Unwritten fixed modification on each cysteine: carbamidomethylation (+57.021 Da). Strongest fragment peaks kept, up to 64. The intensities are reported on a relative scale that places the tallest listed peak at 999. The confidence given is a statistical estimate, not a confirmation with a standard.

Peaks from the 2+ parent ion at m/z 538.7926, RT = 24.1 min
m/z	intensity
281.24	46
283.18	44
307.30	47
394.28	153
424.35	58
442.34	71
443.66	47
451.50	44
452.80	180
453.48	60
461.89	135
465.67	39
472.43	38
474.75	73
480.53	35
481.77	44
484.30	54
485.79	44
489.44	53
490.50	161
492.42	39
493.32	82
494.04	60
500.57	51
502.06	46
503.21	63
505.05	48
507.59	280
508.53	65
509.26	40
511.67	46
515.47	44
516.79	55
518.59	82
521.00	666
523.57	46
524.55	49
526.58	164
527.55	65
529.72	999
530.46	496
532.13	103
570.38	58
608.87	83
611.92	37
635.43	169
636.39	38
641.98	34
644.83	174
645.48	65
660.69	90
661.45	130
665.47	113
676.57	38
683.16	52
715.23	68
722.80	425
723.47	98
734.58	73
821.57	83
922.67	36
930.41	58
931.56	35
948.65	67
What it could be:
  PGTSVKISCK	fair, 80%
  PGTSVKLSCK	speculative, 20%
Precursor neutral mass: 1075.571 Da
Marked peaks under the best match:
307.30: y2
394.28: y3
635.43: y5
734.58: y6
821.57: y7
922.67: y8
461.89: y8++
490.50: y9++
442.34: b5
570.38: b6
489.44: y4-H2O
424.35: b5-H2O
665.47: b7-H2O
529.72: precursor-H2O++
636.39: y5 isotope

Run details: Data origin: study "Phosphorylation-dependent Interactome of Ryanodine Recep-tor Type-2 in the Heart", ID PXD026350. The sample was taken from Mus musculus. The digesting enzyme was trypsin. Note that the data were acquired on LTQ Orbitrap Discovery with CID fragmentation. Fragment m/z values are accurate only to about 0.5.